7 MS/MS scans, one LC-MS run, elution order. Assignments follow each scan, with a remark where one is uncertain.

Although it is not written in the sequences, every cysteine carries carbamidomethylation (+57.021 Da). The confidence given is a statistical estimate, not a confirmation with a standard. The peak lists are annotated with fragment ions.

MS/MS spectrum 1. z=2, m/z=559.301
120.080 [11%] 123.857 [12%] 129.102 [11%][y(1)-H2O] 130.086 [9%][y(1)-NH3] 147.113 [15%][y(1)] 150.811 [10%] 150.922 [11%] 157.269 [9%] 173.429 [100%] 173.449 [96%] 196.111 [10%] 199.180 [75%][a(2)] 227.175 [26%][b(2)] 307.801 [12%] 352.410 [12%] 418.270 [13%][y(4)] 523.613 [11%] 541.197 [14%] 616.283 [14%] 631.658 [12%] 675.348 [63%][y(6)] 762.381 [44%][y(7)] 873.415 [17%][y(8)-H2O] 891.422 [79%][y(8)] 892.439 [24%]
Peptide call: LLESPCSAIK
Confidence in the match: 0.95
Chemical formula: C48H84N12O16S
Intensity explained: 50%
Bond coverage: 5 of 9

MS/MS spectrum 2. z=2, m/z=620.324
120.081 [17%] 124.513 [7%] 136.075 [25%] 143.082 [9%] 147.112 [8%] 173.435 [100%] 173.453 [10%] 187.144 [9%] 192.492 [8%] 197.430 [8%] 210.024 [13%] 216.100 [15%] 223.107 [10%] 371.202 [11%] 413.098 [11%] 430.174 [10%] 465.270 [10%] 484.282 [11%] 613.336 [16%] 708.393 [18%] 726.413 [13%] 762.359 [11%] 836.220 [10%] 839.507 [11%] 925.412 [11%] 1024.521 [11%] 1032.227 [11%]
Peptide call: unidentified

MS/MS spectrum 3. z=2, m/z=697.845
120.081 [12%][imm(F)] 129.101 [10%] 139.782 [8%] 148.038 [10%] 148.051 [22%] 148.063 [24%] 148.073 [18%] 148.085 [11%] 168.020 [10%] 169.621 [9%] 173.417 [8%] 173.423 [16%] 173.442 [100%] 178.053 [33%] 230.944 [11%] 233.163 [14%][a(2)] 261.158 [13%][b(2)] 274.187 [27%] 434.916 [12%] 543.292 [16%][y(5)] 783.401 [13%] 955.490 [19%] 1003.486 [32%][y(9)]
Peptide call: FLMPEAYPSSPR
Confidence in the match: 0.75

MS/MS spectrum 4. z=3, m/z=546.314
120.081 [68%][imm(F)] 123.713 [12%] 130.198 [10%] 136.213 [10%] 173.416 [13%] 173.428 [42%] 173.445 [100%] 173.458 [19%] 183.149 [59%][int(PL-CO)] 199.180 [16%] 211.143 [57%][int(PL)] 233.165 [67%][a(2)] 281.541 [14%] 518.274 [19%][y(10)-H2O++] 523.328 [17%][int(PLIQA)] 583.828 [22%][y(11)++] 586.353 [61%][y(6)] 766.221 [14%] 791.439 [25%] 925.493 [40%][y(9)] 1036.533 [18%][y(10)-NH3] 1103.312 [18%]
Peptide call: LFPLIQAMHPTLAGK
Confidence in the match: 0.60

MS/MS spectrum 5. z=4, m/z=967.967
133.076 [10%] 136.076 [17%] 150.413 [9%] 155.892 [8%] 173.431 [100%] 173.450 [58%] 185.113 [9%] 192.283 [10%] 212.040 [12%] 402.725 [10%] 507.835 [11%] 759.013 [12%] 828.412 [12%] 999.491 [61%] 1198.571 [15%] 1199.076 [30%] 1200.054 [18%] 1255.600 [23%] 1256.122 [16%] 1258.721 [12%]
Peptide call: none found

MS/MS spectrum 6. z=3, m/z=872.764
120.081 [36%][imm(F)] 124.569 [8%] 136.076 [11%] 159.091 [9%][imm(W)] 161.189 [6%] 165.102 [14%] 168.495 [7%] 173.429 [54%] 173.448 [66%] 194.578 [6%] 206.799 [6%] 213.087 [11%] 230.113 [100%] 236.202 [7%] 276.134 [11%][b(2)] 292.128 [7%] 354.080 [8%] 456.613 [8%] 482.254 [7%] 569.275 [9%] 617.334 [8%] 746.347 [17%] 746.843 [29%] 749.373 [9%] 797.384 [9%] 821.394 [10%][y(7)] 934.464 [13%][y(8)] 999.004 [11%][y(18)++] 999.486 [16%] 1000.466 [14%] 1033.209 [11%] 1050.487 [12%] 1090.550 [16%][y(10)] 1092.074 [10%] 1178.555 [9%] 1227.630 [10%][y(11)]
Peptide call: FQGTWEVILADEHGVIAEDMISR
Confidence in the match: 0.90
Chemical formula: C116H178N30O37S
Intensity explained: 20%
Bond coverage: 6 of 22

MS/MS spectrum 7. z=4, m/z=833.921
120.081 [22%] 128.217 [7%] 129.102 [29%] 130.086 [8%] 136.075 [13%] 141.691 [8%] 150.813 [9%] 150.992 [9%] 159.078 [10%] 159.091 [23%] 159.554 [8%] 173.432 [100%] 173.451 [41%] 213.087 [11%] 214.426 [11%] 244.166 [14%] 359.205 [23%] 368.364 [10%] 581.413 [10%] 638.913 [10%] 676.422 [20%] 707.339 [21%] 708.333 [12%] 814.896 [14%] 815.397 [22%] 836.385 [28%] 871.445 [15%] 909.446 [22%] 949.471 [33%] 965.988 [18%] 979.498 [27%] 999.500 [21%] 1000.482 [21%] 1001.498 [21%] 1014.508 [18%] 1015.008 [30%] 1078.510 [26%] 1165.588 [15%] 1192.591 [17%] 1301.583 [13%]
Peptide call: not identified

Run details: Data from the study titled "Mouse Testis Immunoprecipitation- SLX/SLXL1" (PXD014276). Organism of origin: Mus musculus. Immunoprecipitation of SLX/SLXL1 from mouse testis lysate followed by mass spectrometry. Testes from wild type, Slx knockout, Slxl1 knockout and double knockout males were compared to identify interacting proteins. Recorded for this sample: material: testis lysate; treatment: SLX/SLXL1 antibody immunoprecipitation. Peptides were produced with trypsin as the protease. Peptides were fragmented with HCD.